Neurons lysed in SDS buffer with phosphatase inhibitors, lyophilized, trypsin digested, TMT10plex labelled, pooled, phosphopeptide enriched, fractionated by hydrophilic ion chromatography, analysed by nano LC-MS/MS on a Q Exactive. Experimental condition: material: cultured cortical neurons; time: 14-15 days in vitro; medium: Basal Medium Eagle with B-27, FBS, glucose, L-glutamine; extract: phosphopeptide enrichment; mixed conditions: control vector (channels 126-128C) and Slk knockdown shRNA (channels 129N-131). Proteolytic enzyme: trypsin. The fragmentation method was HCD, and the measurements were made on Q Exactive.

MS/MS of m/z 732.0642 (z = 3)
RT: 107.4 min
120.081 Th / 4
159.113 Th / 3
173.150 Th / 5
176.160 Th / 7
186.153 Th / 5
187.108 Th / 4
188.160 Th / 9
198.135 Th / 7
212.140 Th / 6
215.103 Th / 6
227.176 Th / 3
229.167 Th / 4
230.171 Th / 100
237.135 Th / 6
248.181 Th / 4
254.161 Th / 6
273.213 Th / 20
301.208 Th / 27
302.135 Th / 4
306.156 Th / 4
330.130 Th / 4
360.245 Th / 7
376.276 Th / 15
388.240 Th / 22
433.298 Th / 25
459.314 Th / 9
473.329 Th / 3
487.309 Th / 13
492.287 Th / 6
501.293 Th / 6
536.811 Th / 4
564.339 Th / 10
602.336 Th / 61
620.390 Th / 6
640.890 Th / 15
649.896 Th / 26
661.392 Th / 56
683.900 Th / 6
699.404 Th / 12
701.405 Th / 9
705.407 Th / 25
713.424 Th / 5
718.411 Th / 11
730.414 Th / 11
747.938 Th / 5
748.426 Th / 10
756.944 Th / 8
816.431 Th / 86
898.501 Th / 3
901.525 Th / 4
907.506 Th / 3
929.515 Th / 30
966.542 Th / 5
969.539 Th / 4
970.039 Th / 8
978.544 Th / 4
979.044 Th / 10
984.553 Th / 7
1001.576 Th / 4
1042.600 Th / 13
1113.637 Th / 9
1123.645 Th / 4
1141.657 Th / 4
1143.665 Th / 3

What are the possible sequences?
1. (tmt)-ASVDVDLLAPRS(ph)PMGK(tmt) [0.99]

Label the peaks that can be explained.
int SV-CO 159.113
int SV 187.108
int VD 215.103
int LL 227.176
intact tag 230.171
int PR 254.161
a1 273.213
b1 301.208
int SVD 302.135
int DVD 330.130
a2 360.245
y1 376.276
b2 388.240
y2 433.298
a3 459.314
b3 487.309
y7-H3PO4²⁺ 492.287
y3 564.339
b4 602.336
y10-H3PO4²⁺ 640.890
y4 661.392
b11²⁺ 683.900
parent-H3PO4³⁺ 699.404
b5 701.405
b12-H3PO4²⁺ 718.411
y5-H3PO4 730.414
y12-H3PO4²⁺ 747.938
b6 816.431
y15-H3PO4²⁺ 898.501
a7 901.525
b7 929.515
b8 1042.600
b9 1113.637

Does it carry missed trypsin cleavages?
Yes; the enzyme missed 1, after R11.

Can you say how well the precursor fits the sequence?
The theoretical value, m/z 732.0618, yields a relative error of +3.3 ppm.